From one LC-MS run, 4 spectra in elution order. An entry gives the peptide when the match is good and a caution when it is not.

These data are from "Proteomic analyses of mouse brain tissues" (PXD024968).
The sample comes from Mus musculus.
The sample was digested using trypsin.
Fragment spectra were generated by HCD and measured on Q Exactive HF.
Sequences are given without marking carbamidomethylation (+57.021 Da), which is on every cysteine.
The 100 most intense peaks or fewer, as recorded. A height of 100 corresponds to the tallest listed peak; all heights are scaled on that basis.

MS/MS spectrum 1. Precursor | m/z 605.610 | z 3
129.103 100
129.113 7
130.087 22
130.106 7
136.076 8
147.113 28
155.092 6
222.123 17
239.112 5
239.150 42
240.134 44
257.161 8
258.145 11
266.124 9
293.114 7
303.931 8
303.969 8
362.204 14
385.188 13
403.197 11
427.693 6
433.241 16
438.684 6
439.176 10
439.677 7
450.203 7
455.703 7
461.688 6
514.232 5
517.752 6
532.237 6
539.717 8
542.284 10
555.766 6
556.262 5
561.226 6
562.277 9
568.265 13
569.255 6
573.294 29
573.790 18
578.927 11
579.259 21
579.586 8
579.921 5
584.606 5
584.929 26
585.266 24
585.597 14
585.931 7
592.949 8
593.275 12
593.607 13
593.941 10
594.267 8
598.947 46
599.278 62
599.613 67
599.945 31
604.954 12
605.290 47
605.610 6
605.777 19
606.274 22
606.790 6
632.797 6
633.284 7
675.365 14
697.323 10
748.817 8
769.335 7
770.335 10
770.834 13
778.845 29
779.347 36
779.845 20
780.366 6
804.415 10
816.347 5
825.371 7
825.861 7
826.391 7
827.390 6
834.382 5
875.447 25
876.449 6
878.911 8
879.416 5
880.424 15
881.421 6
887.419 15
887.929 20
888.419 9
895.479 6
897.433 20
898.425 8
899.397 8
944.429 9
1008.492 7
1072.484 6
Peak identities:
147.113	y1 +K
362.204	y3 +SQ
433.241	y4 +A
562.277	y5 +E
675.365	y6 +L
899.397	y8 +AE[Cation:Al]
450.203	y8(2+)
569.255	y10(2+) +TH
257.161	b2 +QK
779.347	b6
770.834	b13(2+)
129.103	y1-18
130.087	y1-17
258.145	y2-17
239.150	b2-18
240.134	b2-17
403.197	b3-17
532.237	b4-17
825.861	b14-18(2+)
605.610	precursor(3+)
136.076	immonium Y
130.106	y1-18+i
Best candidate: QKYEETHAELEASQK + an aluminium ion in place of three protons (+23.958 Da) (site open)
How sure: 90%
Precursor neutral mass: 1813.808 Da

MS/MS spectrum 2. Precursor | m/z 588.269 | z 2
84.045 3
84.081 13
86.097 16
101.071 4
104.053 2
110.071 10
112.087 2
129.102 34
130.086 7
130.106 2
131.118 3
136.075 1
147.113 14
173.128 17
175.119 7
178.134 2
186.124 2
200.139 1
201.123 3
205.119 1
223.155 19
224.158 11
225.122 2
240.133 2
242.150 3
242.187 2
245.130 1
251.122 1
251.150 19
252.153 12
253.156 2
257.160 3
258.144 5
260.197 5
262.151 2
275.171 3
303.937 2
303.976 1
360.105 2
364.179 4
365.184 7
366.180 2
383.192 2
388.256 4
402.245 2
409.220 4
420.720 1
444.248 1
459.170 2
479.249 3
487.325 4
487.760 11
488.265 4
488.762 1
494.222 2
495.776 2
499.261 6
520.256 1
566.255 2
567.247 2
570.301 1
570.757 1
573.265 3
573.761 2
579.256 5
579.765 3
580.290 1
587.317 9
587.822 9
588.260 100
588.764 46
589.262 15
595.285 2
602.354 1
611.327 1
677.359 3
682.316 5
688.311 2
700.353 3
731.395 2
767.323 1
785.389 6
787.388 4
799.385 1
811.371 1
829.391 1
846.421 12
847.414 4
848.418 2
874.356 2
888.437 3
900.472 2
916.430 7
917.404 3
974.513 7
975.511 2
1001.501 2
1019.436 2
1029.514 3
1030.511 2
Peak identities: nothing assigned
Best candidate: unidentified
Precursor neutral mass: 1174.523 Da

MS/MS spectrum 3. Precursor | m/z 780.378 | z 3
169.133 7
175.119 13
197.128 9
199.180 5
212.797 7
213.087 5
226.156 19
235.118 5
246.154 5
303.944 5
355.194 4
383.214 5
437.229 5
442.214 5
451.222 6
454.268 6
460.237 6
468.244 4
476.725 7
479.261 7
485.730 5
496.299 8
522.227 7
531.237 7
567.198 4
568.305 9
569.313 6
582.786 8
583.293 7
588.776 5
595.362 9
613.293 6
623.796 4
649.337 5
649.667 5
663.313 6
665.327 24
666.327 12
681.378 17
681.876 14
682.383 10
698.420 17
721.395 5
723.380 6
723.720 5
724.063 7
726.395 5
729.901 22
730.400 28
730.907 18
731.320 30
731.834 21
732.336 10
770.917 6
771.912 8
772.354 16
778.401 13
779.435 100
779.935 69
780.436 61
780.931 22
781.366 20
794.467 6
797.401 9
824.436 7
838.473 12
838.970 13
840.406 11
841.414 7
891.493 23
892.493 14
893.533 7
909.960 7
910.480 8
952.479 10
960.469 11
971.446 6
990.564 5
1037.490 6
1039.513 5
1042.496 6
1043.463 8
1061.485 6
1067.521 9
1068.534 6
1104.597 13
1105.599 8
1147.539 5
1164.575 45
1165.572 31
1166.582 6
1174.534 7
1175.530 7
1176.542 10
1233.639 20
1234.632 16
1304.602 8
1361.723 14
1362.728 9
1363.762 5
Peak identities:
175.119	y1 +R
246.154	y2 +A
383.214	y3 +H
496.299	y4 +I
595.362	y5 +V
824.436	y7 +ND
952.479	y8 +Q
1067.521	y9 +D
1164.575	y10 +P
582.786	y10(2+)
235.118	b2 +HP
451.222	b7(2+)
531.237	b8(2+) +C
1174.534	b9 +L
468.244	y8-17(2+)
1147.539	y10-17
442.214	b7-18(2+)
1043.463	b8-18
522.227	b8-18(2+)
1165.572	y10+i
1166.582	y10+2i
1175.530	b9+i
1176.542	b9+2i
Best candidate: HPLHEWTCLPDQNDVIHAR at M+1
How sure: 99%
Formula: C102H152N32O30S; Monoisotopic mass: 2337.1073 Da; Precursor neutral mass: 2338.112 Da (M+1 peak)

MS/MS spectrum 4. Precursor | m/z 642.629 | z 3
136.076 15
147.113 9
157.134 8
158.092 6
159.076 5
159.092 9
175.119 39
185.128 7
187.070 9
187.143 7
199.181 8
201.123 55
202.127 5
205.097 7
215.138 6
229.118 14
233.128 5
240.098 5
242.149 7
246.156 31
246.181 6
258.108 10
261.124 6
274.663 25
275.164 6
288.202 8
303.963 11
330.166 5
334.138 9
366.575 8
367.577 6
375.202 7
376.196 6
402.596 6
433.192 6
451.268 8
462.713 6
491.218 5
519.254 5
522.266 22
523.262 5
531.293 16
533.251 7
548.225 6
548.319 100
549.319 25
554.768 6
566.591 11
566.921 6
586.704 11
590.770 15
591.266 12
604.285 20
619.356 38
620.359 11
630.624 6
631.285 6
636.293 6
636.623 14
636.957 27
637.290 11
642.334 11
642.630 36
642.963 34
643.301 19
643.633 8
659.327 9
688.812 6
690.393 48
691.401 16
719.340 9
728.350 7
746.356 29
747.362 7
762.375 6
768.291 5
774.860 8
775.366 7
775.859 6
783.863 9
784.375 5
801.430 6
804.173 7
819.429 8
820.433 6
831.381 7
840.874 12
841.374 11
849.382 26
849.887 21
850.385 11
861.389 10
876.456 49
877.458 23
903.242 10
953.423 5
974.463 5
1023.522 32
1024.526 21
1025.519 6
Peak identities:
175.119	y1 +R
246.156	y2 +A
375.202	y3 +E
522.266	y4 +F
659.327	y5 +H
330.166	y5(2+)
746.356	y6 +S
861.389	y7 +D
974.463	y8 +I
783.863	y13(2+)
849.382	y14(2+) +M
566.591	y14(3+)
604.285	y15(3+) +L
229.118	b2 +DL
768.291	b6
840.874	b14(2+)
158.092	y1-17
728.350	y6-18
774.860	y13-18(2+)
201.123	a2
636.623	precursor-18(3+)
636.957	precursor-17(3+)
642.630	precursor(3+)
202.127	a2+i
566.921	y14(3+)+i
637.290	precursor-17(3+)+i
642.963	precursor(3+)+i
643.301	precursor(3+)+2i
643.633	precursor(3+)+3i
747.362	y6+i
775.366	y13-18(2+)+i
841.374	b14(2+)+i
849.887	y14(2+)+i
850.385	y14(2+)+2i
Best candidate: DLMELQALIDSHFEAR with a calcium ion in place of two protons (+37.947 Da) (unlocalised)
How sure: 90%
Precursor neutral mass: 1924.865 Da